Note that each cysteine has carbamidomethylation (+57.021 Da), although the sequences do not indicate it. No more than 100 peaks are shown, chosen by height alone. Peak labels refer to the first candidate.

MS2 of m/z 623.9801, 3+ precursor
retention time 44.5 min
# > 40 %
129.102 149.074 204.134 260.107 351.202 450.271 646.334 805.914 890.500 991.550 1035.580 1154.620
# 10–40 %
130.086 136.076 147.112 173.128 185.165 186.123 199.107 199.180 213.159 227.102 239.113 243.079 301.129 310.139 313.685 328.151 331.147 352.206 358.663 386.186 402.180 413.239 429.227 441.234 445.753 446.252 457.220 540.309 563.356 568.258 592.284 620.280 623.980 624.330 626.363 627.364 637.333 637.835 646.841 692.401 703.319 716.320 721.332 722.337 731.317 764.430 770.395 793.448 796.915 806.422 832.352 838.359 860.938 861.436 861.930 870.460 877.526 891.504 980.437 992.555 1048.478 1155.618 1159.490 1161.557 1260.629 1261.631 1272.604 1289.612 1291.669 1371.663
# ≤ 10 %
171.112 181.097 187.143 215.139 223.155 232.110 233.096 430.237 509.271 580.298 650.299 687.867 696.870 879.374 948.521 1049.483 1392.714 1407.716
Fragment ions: y8 = 890.500, y3 = 351.202, b2 = 260.107, y9 = 991.550, y14^2+ = 805.914, y2 = 204.134, y10 = 1154.620, y4 = 450.271, y1-18 = 129.102, y11^2+ = 646.334, y14^2+ M+1 = 806.422, b2-17 = 243.079, Imm-Y = 136.076, y15-17^2+ M+1 = 861.930, y15-17^2+ = 861.436, y8 M+1 = 891.504, int PTEI = 441.234, y10 M+1 = 1155.618, y8^2+ = 445.753, y9 M+1 = 992.555, y7 = 793.448, y6 = 692.401, int IV-28 = 185.165, y1 = 147.112, int TH = 239.113, y5 = 563.356, int AFTH = 457.220, int PTE = 328.151, prec^3+ = 623.980, y3 M+1 = 352.206, y1-17 = 130.086, y2-18 = 186.123, y11^2+ M+1 = 646.841, y11-18^2+ = 637.333, int HY = 301.129, y13^2+ = 770.395, y15-18^2+ = 860.938, y14-18^2+ = 796.915, b6^2+ = 358.663, y11 = 1291.669, y8^2+ M+1 = 446.252, b3 = 331.147, int PTE-18 = 310.139, int FTH = 386.186, int TP = 199.107, y11-18^2+ M+1 = 637.835, int THY = 402.180, b6 = 716.320, b8 = 980.437, int IV = 213.159, y15^3+ = 580.298, int TP-18 = 181.097, y12 = 1392.714, b7 = 879.374, a2 = 232.110, int TP-28 = 171.112, y12^2+ = 696.870
Suggested sequence: MQAFTHYTPTEIVFGK
Probability: 99%
Not ruled out: none in contention
Modified residues: none
Molecular formula: C87H128N20O24S
Error: +2.9 ppm
Matched intensity: 66%
Backbone bonds with an ion: 15 of 15
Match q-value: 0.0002
Protein match: Alcohol dehydrogenase, iron-dependent (ANACAC_01728, B0MDT5)
Protein's organism: Anaerostipes caccae
Order not fixed by the main ion series: none

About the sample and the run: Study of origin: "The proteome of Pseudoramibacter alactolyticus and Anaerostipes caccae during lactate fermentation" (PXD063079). Organisms in this study: Anaerostipes caccae and Pseudoramibacter alactolyticus. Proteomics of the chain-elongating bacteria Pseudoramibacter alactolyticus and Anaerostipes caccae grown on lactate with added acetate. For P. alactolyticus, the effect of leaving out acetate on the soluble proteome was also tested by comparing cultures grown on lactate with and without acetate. Sample details: material: cells; time: mid-exponential phase. Proteins were proteolysed with trypsin. The fragmentation method was HCD, and the measurements were made on Q Exactive.